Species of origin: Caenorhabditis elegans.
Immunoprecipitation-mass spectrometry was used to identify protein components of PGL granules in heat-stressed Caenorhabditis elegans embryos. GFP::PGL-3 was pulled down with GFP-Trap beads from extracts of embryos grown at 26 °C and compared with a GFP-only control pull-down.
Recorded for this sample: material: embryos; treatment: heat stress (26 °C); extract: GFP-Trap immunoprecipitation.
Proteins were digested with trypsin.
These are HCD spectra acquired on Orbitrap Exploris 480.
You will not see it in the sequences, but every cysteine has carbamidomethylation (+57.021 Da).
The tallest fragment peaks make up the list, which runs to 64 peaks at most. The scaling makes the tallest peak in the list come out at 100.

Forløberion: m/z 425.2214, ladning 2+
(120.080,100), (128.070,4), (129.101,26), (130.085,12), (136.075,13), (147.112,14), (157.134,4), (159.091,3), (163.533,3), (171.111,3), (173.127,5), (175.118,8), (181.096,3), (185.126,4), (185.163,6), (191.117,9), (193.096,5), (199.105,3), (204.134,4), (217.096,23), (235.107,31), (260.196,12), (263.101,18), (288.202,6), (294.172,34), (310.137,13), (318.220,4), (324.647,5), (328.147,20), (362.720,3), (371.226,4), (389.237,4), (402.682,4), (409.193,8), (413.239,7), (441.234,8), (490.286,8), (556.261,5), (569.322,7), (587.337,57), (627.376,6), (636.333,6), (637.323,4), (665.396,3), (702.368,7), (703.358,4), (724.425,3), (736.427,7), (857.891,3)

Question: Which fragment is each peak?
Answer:
147.112 → y1
260.196 → y2
389.237 → y3
490.286 → y4
587.337 → y5
294.172 → y5++
702.368 → y6
263.101 → b2
129.101 → y1-H2O
130.085 → y1-NH3
371.226 → y3-H2O
569.322 → y5-H2O
235.107 → a2
171.111 → internal-PT-CO
181.096 → internal-PT-H2O
199.105 → internal-PT
310.137 → internal-PTE-H2O
328.147 → internal-PTE
441.234 → internal-PTEI
120.080 → immonium F

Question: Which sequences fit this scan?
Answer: FDPTEIK
Match probability: 0.99

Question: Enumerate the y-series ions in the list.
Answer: y1, y2, y3, y4, y5 and y6.

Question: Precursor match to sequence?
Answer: Calculated m/z: 425.2213; error: +0.3 ppm.

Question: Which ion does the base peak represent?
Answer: m/z 120.080 is assigned as immonium F, that is, the immonium ion of phenylalanine.